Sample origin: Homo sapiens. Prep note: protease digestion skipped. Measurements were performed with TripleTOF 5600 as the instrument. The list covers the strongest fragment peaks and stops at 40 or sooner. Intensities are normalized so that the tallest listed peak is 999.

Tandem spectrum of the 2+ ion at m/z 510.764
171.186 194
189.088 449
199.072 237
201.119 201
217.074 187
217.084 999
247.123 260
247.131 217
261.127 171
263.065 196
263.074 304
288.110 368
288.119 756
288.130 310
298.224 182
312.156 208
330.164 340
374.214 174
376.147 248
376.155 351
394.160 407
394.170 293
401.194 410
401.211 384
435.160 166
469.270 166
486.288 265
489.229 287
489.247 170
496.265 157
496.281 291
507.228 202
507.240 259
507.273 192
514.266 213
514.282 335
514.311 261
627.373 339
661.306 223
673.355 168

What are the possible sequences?
#1 SEALLIM[+15.9949]DL: 99%

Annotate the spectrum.
189.088 a2
199.072 b2-H2O
217.084 b2
247.131 y2
261.127 internal IM[+15.9949]
263.074 internal M[+15.9949]D
288.119 b3
330.164 y3-CH4SO
374.214 internal LIM[+15.9949]
376.155 y3-H2O
394.160 y3
401.211 b4
486.288 a5
489.229 y4-H2O
496.281 b5-H2O
507.240 y4
514.282 b5
627.373 b6

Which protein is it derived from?
Deubiquitinase MYSM1 (MYSM1, Q5VVJ2), residues 581 to 589.

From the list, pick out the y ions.
y2, y3 and y4.

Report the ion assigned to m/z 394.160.
m/z 394.160 is y3: the last 3 residues (MDL), charge 1+.